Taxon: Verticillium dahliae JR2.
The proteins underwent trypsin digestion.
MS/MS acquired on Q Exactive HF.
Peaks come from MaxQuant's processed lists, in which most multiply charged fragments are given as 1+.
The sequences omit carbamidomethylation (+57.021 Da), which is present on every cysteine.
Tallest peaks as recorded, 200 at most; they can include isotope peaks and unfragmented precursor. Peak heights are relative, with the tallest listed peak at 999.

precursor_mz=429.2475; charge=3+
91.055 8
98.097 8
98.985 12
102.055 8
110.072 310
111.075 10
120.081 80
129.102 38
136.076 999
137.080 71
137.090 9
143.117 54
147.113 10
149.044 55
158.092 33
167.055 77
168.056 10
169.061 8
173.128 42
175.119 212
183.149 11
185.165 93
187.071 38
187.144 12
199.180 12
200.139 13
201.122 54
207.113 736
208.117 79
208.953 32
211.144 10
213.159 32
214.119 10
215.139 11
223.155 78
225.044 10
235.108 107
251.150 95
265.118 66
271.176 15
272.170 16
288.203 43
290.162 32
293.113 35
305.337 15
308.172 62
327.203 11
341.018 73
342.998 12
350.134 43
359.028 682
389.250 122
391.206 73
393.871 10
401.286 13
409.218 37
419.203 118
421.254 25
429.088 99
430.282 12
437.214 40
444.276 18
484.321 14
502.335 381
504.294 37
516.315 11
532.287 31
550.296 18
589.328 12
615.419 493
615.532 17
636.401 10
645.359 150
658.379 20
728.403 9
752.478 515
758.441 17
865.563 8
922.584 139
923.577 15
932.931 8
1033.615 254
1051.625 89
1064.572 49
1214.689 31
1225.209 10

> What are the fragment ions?
y1 +R 175.119 | y2 +I 288.203 | y3 +T 389.250 | y4 +L 502.335 | y5 +L 615.419 | y6 +H 752.478 | y7 +L 865.563 | y8 +G 922.584 | y9 +E 1051.625 | y10 +Y 1214.689 | b2 +AY 235.108 | y1-17 158.092 | y2-17 271.176 | y4-18 484.321 | y9-18 1033.615 | a2 207.113 | int(EG-18) 169.061 | int(EG) 187.071 | int(LT-28) 187.144 | int(LT) 215.139 | int(LH-28) 223.155 | int(LH) 251.150 | int(YE-28) 265.118 | int(YE) 293.113 | int(GLH) 308.172 | int(YEG) 350.134 | int(GLHL) 421.254 | int(EGLH) 437.214 | immonium E 102.055 | immonium H 110.072 | immonium Y 136.076 | immonium H isotope 111.075 | immonium Y isotope 137.080 | a2 isotope 208.117

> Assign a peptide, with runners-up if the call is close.
AYEGLHLLTIR
Estimated probability: 99%